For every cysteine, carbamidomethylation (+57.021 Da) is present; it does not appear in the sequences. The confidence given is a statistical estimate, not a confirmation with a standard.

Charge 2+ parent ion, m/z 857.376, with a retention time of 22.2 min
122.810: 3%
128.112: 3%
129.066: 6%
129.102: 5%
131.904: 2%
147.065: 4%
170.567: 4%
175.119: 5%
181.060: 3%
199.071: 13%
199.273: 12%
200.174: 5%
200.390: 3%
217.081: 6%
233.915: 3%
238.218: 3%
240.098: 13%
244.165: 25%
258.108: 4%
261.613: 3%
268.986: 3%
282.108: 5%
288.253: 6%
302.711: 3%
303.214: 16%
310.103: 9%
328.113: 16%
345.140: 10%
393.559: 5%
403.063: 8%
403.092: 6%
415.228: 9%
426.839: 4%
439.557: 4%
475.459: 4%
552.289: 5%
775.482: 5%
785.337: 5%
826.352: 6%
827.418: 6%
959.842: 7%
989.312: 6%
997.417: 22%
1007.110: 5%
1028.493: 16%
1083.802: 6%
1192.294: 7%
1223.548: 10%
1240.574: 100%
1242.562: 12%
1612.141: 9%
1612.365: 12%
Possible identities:
* ESEQPDSNFQHGNPK (prob. 0.99)
Mods: none
Elemental formula: C71H104N22O28
Monoisotopic mass: 1712.7390 Da
Cleavages seen: 7 of 14
Protein match: Caprin-1 (G4VEP8)
Observed mass: 1712.737 Da
Order not shown by the fragments: E1-S2, E3-Q4, P5-D6, S7-N8, F9-Q10, G12-N13, P14-K15
Peak annotations: 244.165 [y2], 415.228 [y4], 552.289 [y5], 827.418 [y7], 1028.493 [y9], 1240.574 [y11], 217.081 [b2], 129.102 [y1-H2O], 1223.548 [y11-NH3], 199.071 [b2-H2O], 328.113 [b3-H2O], 240.098 [EQ-H2O internal], 258.108 [EQ internal], 345.140 [SEQ internal]

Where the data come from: Sample source (organism): Schistosoma mansoni. Recorded for this sample: material: esophageal fragment of adult worm; time: adult, 45 days after mouse infection. Proteins were proteolysed with trypsin. Note that the instrument was Q Exactive HF.